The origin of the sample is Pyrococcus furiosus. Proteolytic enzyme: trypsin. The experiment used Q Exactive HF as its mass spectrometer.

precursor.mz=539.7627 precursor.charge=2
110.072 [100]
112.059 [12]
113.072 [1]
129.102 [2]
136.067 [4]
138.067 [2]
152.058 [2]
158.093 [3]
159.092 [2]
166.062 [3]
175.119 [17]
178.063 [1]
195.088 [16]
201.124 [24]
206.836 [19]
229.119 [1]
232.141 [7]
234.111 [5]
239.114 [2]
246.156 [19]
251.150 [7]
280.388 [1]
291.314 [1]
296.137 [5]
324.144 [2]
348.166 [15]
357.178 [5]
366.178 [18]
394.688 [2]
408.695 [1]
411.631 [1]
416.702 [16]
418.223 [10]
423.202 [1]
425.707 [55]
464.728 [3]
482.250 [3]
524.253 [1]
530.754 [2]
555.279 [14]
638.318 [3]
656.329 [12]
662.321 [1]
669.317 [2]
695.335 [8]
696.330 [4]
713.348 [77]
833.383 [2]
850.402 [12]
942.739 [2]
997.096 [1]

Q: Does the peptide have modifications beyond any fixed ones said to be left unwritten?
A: No reportable modification.

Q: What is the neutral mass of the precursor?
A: Result 1077.511 Da; calc: (m/z − 1.00728) × 2.

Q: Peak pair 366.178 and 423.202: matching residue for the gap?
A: It works out to 57.024, which fits glycine (G) (residue mass 57.021).

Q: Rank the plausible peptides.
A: DLHGTHWGR [99%]

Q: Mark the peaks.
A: imm H = 110.072; y1-NH3+ = 158.093; imm W = 159.092; y1+ = 175.119; internal HG = 195.088; a2+ = 201.124; b2+ = 229.119; y2+ = 232.141; internal TH = 239.114; internal LH = 251.150; internal HGT = 296.137; internal HW = 324.144; b3-H2O+ = 348.166; y6++ = 357.178; b3+ = 366.178; y7-H2O++ = 416.702; y3+ = 418.223; b4+ = 423.202; y7++ = 425.707; y8++ = 482.250; prec-H2O++ = 530.754; y4+ = 555.279; y5-H2O+ = 638.318; y5+ = 656.329; y6-H2O+ = 695.335; y6-NH3+ = 696.330; y6+ = 713.348; y7-NH3+ = 833.383; y7+ = 850.402

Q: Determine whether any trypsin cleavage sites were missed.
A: No.